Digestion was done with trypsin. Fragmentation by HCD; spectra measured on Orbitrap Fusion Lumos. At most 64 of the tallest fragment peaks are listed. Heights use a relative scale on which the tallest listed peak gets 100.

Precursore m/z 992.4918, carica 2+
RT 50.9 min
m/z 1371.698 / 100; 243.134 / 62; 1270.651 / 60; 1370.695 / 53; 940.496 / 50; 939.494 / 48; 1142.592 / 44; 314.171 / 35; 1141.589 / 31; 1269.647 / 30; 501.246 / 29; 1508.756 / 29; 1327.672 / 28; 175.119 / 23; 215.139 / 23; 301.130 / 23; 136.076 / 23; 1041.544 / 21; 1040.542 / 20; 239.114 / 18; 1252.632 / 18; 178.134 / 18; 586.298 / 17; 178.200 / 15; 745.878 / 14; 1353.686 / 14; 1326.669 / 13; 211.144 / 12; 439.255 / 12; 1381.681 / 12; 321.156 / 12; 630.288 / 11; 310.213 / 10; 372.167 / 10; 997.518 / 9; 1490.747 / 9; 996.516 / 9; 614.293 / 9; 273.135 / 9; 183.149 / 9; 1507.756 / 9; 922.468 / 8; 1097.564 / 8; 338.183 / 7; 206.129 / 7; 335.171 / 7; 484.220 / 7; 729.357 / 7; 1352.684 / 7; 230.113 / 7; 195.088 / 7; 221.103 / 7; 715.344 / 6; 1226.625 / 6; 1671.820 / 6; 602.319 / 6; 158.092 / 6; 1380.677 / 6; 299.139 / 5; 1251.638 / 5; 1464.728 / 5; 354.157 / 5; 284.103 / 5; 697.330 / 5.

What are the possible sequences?
LEAYHTQTTPLVEYYR
Est. probability: 0.99

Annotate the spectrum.
136.076: Y immonium
158.092: y1-NH3
175.119: y1
183.149: PL-CO internal
211.144: PL internal
215.139: a2
221.103: HT-H2O internal
230.113: TQ internal
239.114: HT internal
243.134: b2
273.135: YH-CO internal
301.130: YH internal
310.213: PLV internal
314.171: b3
321.156: y2-NH3
338.183: y2
372.167: AYH internal
439.255: PLVE internal
484.220: y3-NH3
501.246: y3
586.298: a5
602.319: PLVEY internal
614.293: b5
630.288: y4
697.330: b6-H2O
715.344: b6
729.357: y5
922.468: y7-NH3
939.494: y7
940.496: y7 M+1
1040.542: y8
1041.544: y8 M+1
1141.589: y9
1251.638: y10-H2O
1252.632: y10-NH3
1269.647: y10
1352.684: y11-H2O
1370.695: y11
1507.756: y12

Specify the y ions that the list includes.
y1, y2, y3, y4, y5, y7, y8, y9, y10, y11 and y12.

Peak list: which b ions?
b2, b3, b5 and b6.